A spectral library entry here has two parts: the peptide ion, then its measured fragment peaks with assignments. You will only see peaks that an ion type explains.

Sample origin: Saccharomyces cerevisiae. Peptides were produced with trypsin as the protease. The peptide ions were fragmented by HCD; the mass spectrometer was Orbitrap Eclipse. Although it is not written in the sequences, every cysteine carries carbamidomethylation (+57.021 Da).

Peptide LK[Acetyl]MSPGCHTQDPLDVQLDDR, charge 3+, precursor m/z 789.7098
175.119 : 0.242 y(1)+
185.093 : 0.031 internal-SP
267.171 : 0.093 b(2)-NH3+
284.198 : 0.947 b(2)+
290.147 : 0.344 y(2)+
302.154 : 0.063 internal-K[Acetyl]M
315.113 : 0.049 internal-PGC
326.172 : 0.036 internal-DPL
389.186 : 0.071 internal-K[Acetyl]MS
405.174 : 0.070 y(3)+
415.239 : 0.172 b(3)+
452.172 : 0.071 internal-PGCH
482.200 : 0.036 internal-HTQD
502.269 : 0.054 b(4)+
518.259 : 0.072 y(4)+
535.779 : 0.047 y(9)++
646.318 : 0.183 y(5)+
649.289 : 0.058 b(11)++
681.280 : 0.050 internal-PGCHTQ
745.387 : 0.344 y(6)+
767.369 : 0.059 y(13)-H2O++
776.376 : 0.091 y(13)++
856.387 : 0.041 y(14)++
860.413 : 0.261 y(7)+
875.897 : 0.035 y(15)-H2O++
884.902 : 0.076 y(15)++
924.425 : 0.158 y(16)-H2O++
924.921 : 0.202 y(16)-NH3++
933.428 : 0.809 y(16)++
967.939 : 0.143 y(17)-H2O++
973.497 : 0.102 y(8)+
976.944 : 0.391 y(17)++
1033.461 : 0.137 y(18)-H2O++
1042.465 : 0.463 y(18)++
1053.527 : 0.035 y(9)-NH3+
1070.550 : 1.000 y(9)+
1127.525 : 0.071 y(19)++
1128.020 : 0.107 y(19)++ M+1
1185.580 : 0.239 y(10)+
1296.612 : 0.081 y(11)-NH3+
1313.641 : 0.150 y(11)+
1414.687 : 0.252 y(12)+
1551.748 : 0.079 y(13)+
1768.800 : 0.031 y(15)+
P(correct): 0.99

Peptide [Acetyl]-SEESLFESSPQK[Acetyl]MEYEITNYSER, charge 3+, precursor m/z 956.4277
175.119 : 0.198 y(1)+
199.072 : 0.125 internal-ES-H2O
217.083 : 0.035 internal-ES
226.120 : 0.175 internal-PQ
241.082 : 0.445 b(2)-H2O+
249.124 : 0.039 internal-FE-CO
259.093 : 0.250 b(2)+
261.091 : 0.051 internal-ME
277.119 : 0.069 internal-FE
293.115 : 0.046 internal-EY
302.154 : 0.039 internal-K[Acetyl]M
304.163 : 0.054 y(2)+
328.115 : 0.308 internal-EES-H2O
346.125 : 0.041 internal-EES
370.126 : 0.061 b(3)-H2O+
388.136 : 0.335 b(3)+
391.195 : 0.162 y(3)+
396.225 : 0.318 internal-PQK[Acetyl]
431.197 : 0.046 internal-K[Acetyl]ME
447.173 : 0.046 a(4)+
457.158 : 1.000 b(4)-H2O+
475.168 : 0.358 b(4)+
483.257 : 0.067 internal-SPQK[Acetyl]
527.266 : 0.114 internal-PQK[Acetyl]M
554.258 : 0.170 y(4)+
570.242 : 0.600 b(5)-H2O+
588.253 : 0.151 b(5)+
656.309 : 0.150 internal-PQK[Acetyl]ME
668.302 : 0.272 y(5)+
735.320 : 0.140 b(6)+
769.349 : 0.643 y(6)+
819.371 : 0.051 internal-PQK[Acetyl]MEY
857.891 : 0.036 y(13)-H2O++
882.434 : 0.439 y(7)+
906.411 : 0.040 y(14)-H2O++
906.918 : 0.051 y(14)-NH3++
907.412 : 0.062 y(14)-NH3++ M+1
915.425 : 0.219 y(14)++
915.925 : 0.283 y(14)++ M+1
993.469 : 0.047 y(8)-H2O+
1011.477 : 0.421 y(8)+
1174.539 : 0.491 y(9)+
1285.571 : 0.075 y(10)-H2O+
1286.571 : 0.081 y(10)-H2O+ M+1
1303.584 : 0.478 y(10)+
1434.627 : 0.481 y(11)+
1604.733 : 0.228 y(12)+
1732.781 : 0.043 y(13)+
1829.844 : 0.109 y(14)+
1830.845 : 0.145 y(14)+ M+1
P(correct): 0.99

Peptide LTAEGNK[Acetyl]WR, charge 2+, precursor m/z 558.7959
126.092 : 0.094 imm(K(ac)-NH3)
143.118 : 0.012 imm(K(ac))
145.097 : 0.078 internal-TA-CO
155.082 : 0.052 internal-TA-H2O
158.093 : 0.016 y(1)-NH3+
159.092 : 0.016 imm(W)
173.093 : 0.132 internal-TA
175.119 : 0.165 y(1)+
183.077 : 0.010 internal-AE-H2O
187.145 : 0.307 a(2)+
197.129 : 0.254 b(2)-H2O+
201.088 : 0.069 internal-AE
215.140 : 0.190 b(2)+
258.109 : 0.016 internal-AEG
268.166 : 0.152 b(3)-H2O+
302.136 : 0.026 internal-TAE
342.178 : 0.024 internal-GNK[Acetyl]
344.173 : 0.013 y(2)-NH3+
361.199 : 0.135 y(2)+
387.224 : 0.013 a(4)+
407.205 : 0.017 y(6)-H2O++
415.220 : 0.013 b(4)+
416.211 : 0.020 y(6)++
451.728 : 0.020 y(7)++
493.248 : 0.020 y(8)-H2O++
514.278 : 0.011 y(3)-NH3+
531.302 : 0.079 y(3)+
549.789 : 0.017 precursor-H2O++
628.321 : 0.014 y(4)-NH3+
645.348 : 0.092 y(4)+
685.337 : 0.046 y(5)-NH3+
702.367 : 0.747 y(5)+
813.401 : 0.052 y(6)-H2O+
831.412 : 0.461 y(6)+
884.438 : 0.021 y(7)-H2O+
885.427 : 0.038 y(7)-NH3+
902.449 : 1.000 y(7)+
985.486 : 0.032 y(8)-H2O+
1003.496 : 0.316 y(8)+
P(correct): 0.99

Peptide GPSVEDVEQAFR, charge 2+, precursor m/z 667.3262
120.081 : 0.034 imm(F)
127.087 : 0.180 a(2)+
155.081 : 0.156 b(2)+
157.097 : 0.024 internal-PS-CO
158.093 : 0.043 y(1)-NH3+
159.113 : 0.037 internal-SV-CO
175.119 : 0.193 y(1)+
185.092 : 0.039 internal-PS
187.108 : 0.025 internal-SV
201.124 : 0.059 internal-VE-CO
224.104 : 0.180 b(3)-H2O+
229.119 : 0.029 internal-VE
242.114 : 0.283 b(3)+
305.162 : 0.031 y(2)-NH3+
313.188 : 0.144 a(4)+
322.188 : 0.056 y(2)+
323.172 : 0.124 b(4)-H2O+
341.182 : 0.038 b(4)+
393.225 : 0.087 y(3)+
413.205 : 0.024 internal-PSVE
442.229 : 0.025 a(5)+
452.215 : 0.032 b(5)-H2O+
470.227 : 0.025 b(5)+
521.284 : 0.123 y(4)+
567.242 : 0.024 b(6)-H2O+
585.249 : 0.035 b(6)+
638.812 : 0.050 y(11)++
650.326 : 0.280 y(5)+
749.395 : 0.266 y(6)+
864.421 : 0.521 y(7)+
975.454 : 0.072 y(8)-H2O+
993.464 : 1.000 y(8)+
1092.532 : 0.282 y(9)+
1161.554 : 0.035 y(10)-H2O+
1179.565 : 0.399 y(10)+
P(correct): 0.99